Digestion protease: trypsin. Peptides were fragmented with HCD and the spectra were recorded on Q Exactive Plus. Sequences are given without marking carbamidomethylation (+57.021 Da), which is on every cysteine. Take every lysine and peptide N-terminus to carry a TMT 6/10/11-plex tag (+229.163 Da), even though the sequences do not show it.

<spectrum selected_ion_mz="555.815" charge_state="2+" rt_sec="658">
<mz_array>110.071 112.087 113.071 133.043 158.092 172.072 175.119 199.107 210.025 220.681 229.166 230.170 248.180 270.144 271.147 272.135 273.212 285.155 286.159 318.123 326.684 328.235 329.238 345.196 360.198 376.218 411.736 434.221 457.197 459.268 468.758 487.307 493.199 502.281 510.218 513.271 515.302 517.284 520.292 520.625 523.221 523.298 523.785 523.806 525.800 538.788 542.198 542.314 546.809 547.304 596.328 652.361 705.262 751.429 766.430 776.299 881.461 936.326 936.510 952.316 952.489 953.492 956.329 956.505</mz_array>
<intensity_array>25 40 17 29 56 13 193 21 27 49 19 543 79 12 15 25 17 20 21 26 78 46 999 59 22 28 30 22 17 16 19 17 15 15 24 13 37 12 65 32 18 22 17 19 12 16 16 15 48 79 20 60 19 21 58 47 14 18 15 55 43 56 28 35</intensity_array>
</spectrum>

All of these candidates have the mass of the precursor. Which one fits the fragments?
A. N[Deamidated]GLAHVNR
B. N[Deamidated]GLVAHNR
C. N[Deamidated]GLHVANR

Final answer: C, N[Deamidated]GLHVANR.

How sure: 99%
Fragment assignments: imm. H = 110.071 | imm. R-NH3 = 112.087 | y1-NH3 = 158.092 | y1 = 175.119 | intact tag = 230.170 | y2-NH3 = 272.135 | int VAN = 285.155 | b4^2+ = 326.684 | b1 = 345.196 | y3 = 360.198 | b5^2+ = 376.218 | b6^2+ = 411.736 | y4 = 459.268 | b7^2+ = 468.758 | a3 = 487.307 | b3 = 515.302 | precursor-H2O^2+ = 546.809 | precursor-NH3^2+ = 547.304 | y5 = 596.328 | b4 = 652.361 | b5 = 751.429 | y7 = 766.430 | b7 = 936.510